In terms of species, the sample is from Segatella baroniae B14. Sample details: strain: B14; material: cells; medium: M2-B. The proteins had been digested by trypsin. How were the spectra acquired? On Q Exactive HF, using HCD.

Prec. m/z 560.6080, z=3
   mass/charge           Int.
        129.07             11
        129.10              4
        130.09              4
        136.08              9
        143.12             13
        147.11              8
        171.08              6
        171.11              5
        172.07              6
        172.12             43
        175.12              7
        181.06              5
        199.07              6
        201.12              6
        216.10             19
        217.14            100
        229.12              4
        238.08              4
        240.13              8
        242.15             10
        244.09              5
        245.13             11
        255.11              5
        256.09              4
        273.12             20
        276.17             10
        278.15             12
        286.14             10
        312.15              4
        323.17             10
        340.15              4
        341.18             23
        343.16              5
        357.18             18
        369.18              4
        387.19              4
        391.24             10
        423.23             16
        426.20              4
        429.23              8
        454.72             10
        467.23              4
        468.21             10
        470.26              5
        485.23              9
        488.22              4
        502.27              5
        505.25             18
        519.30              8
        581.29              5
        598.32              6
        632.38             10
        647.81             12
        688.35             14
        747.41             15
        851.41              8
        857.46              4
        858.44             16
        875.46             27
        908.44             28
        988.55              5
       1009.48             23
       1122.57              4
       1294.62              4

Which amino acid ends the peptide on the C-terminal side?
Arginine, symbol R.

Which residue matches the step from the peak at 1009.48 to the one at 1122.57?
The difference is 113.09, which corresponds to leucine or isoleucine (L/I), residue mass 113.08.

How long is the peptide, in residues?
Peptide length = 15 residues.

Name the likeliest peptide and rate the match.
1. TNGLGDLTGYQHFTR 99%

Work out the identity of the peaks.
imm. Y at 136.08, y1+ at 175.12, b2-NH3+ at 199.07, b2+ at 216.10, b3-H2O+ at 255.11, b3-NH3+ at 256.09, b3+ at 273.12, y2+ at 276.17, int. LGD at 286.14, int. GLGD at 343.16, b4-NH3+ at 369.18, int. GDLT at 387.19, y3+ at 423.23, y7++ at 454.72, y8++ at 505.25, y11++ at 647.81, y5+ at 688.35, y6+ at 851.41, y7+ at 908.44, y8+ at 1009.48, y9+ at 1122.57, y11+ at 1294.62
Likely co-fragmented peptide: MIQDIQIMK (2+, m/z 560.30): y1+ at 147.11, b2+ at 245.13, y2+ at 278.15, y3+ at 391.24, b4+ at 488.22, y4+ at 519.30, y5+ at 632.38, y6+ at 747.41, y7+ at 875.46, y8+ at 988.55